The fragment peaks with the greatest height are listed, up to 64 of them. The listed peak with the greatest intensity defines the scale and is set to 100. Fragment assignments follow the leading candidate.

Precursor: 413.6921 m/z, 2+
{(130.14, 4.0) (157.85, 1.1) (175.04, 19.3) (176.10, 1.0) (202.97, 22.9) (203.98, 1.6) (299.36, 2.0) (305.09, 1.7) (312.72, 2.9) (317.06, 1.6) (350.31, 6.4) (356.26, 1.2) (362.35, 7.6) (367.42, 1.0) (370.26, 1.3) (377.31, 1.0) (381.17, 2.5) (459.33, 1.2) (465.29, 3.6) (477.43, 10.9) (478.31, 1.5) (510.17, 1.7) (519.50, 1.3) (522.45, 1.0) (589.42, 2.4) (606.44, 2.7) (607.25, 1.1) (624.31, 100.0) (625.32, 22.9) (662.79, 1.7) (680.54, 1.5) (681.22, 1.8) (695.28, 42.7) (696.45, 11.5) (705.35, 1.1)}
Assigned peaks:
362.35  y3
477.43  y4
624.31  y5
312.72  y5++
695.28  y6
202.97  b2
350.31  b3
465.29  b4
130.14  y1-NH3
606.44  y5-H2O
175.04  a2
478.31  y4 isotope
607.25  y5-H2O isotope
625.32  y5 isotope
696.45  y6 isotope
Rank 1: MAFDTNK (prob. 0.99)
Calculated mass: 825.3691 Da; Matched intensity: 90%; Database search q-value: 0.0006; From protein: Methyl-accepting chemotaxis protein McpA (mcpA, P39214); Protein's organism: Bacillus subtilis; Neutral mass: 825.370 Da

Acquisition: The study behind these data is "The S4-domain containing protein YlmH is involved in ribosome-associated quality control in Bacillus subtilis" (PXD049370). The sample derives from Bacillus subtilis subsp. subtilis str. 168. Recorded for this sample: strain: 168; material: cells; medium: LB; extract: anti-FLAG affinity pull-down, in-gel tryptic digest. The protease used was trypsin. The experiment used Q Exactive Plus as its mass spectrometer. Fragments were measured at unit resolution, so match them within 0.5 m/z.